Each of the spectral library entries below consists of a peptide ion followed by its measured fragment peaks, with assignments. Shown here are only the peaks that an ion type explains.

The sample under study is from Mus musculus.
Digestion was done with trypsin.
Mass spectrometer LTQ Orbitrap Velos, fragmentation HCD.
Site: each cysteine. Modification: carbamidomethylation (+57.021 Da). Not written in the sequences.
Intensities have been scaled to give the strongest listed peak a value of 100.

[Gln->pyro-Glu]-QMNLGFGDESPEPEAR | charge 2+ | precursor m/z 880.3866
BEGIN PEAKS
175.119 <31%> = y1;
246.155 <37%> = y2;
357.123 <100%> = b3;
442.210 <20%> = a4;
455.227 <16%> = y4-NH3;
470.202 <29%> = b4;
472.250 <57%> = y4;
698.343 <37%> = y6;
785.377 <24%> = y7;
914.407 <20%> = y8;
1086.467 <28%> = y10;
1290.549 <24%> = y12
END PEAKS
Assignment confidence: 99%